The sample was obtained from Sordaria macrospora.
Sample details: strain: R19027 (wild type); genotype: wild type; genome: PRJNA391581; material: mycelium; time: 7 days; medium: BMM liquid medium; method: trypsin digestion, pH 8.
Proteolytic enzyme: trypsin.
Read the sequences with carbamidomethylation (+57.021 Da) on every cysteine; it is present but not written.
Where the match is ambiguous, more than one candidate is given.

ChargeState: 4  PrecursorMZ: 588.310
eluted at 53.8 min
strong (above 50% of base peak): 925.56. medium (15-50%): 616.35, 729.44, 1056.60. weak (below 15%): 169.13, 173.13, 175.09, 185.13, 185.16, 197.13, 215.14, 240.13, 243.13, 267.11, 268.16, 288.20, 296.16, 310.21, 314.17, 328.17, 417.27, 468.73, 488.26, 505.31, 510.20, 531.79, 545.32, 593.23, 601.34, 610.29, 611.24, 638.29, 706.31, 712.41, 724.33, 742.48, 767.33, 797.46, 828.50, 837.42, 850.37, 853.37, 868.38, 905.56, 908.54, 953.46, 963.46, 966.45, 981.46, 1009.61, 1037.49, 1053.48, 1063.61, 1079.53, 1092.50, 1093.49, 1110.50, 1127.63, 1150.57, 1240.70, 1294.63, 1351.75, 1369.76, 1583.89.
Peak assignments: 169.13 [internal PV-CO]; 185.13 [internal LA]; 197.13 [internal PV]; 215.14 [internal TI]; 240.13 [b3-H2O]; 243.13 [internal IE]; 267.11 [internal EH]; 296.16 [internal ELA-H2O]; 310.21 [internal PVL]; 314.17 [internal ELA]; 328.17 [internal MPV]; 510.20 [internal NEHE]; 545.32 [y4]; 616.35 [y5]; 638.29 [b6]; 712.41 [y6-NH3]; 729.44 [y6]; 767.33 [b7]; 828.50 [y7]; 850.37 [b8-H2O]; 868.38 [b8]; 925.56 [y8]; 953.46 [a9]; 963.46 [b9-H2O]; 981.46 [b9]; 1056.60 [y9]; 1092.50 [b10-H2O]; 1110.50 [b10]; 1127.63 [y10]; 1294.63 [b12]; 1351.75 [y12-H2O]; 1369.76 [y12]; 1583.89 [y14]
Interpretation: GSLNEHETIELAMPVLAQNRK (prob. 99%)
Mods: none
Theoretical neutral mass: 2349.2111 Da
Share of listed intensity explained: 79%
Bond coverage: 12 of 20
Source protein: Clathrin heavy chain (SMACR_05963, A0A8S8ZQY1)
Species: Sordaria macrospora